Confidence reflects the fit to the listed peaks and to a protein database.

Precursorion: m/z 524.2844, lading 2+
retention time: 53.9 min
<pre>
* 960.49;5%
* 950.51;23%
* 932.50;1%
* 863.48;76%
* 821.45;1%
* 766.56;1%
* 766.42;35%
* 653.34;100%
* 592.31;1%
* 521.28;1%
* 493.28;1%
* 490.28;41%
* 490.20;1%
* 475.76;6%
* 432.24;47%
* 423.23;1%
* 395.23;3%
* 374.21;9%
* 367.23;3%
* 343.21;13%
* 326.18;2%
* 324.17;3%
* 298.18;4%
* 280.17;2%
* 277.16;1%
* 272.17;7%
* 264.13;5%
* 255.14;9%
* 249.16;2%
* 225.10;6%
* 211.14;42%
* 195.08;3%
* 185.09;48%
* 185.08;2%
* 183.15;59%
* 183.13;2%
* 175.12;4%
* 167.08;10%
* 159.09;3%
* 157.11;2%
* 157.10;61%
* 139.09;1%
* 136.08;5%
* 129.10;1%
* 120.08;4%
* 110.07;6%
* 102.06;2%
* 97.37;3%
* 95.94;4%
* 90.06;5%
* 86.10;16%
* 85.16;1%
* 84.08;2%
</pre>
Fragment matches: {"175.12": "y1 +R", "272.17": "y2 +P", "343.21": "y3 +A", "490.28": "y4 +F", "653.34": "y5 +Y", "766.42": "y6 +L", "863.48": "y7 +P", "432.24": "y7^2+", "950.51": "y8 +S", "475.76": "y8^2+", "185.09": "b2 +PS", "395.23": "b4 +PL", "157.11": "y1-18", "255.14": "y2-17", "326.18": "y3-17", "932.50": "y8-18", "167.08": "b2-18", "264.13": "b3-18", "157.10": "a2", "367.23": "a4", "183.15": "internal PL-28", "211.14": "internal PL", "249.16": "internal LY-28", "277.16": "internal LY", "280.17": "internal SPL-18", "298.18": "internal SPL", "374.21": "internal PLY", "521.28": "internal PLYF", "592.31": "internal PLYFA", "86.10": "immonium L/I", "120.08": "immonium F", "136.08": "immonium Y"}
Best candidate: PSPLYFAPR
Conf.: 0.99
Competing matches: none found
Modified residues: none | Formula: C51H74N12O12 | Precursor error: -0.6 ppm | Precursor neutral mass: 1046.554 Da | Order not fixed by the main ion series: none

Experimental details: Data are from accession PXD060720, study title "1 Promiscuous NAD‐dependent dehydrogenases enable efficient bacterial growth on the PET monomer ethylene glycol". Sample organism: Paracoccus denitrificans SD1. Conditions of this sample: material: cells. Proteolytic enzyme: trypsin. Fragment spectra were generated by HCD and measured on Orbitrap Exploris 480.